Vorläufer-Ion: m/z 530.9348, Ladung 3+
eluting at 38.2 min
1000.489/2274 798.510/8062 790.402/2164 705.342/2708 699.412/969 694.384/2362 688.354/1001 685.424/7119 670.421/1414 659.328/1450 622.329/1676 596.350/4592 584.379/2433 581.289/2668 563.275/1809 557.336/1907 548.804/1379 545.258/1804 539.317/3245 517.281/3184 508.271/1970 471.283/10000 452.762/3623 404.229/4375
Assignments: {"y5+": 581.289, "y6+ +L": 694.384, "y7++ +I": 404.229, "y8++ +P": 452.762, "y9++ +E": 517.281, "y5-H2O+": 563.275, "y9-H2O++": 508.271, "y11-H2O++": 622.329}
Peptide call: EAEEVEPILEALPK and an aluminium ion in place of three protons (+23.958 Da), position not fixed by the fragments [40%]; or other [60%]

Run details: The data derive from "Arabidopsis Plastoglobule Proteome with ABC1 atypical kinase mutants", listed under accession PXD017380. The biological material was derived from Arabidopsis thaliana. Recorded for this sample: strain: Col-0; time: 2.5 weeks growth; medium: soil, 16 hour photoperiod. The enzyme used for digestion was trypsin. Spectra from Q Exactive.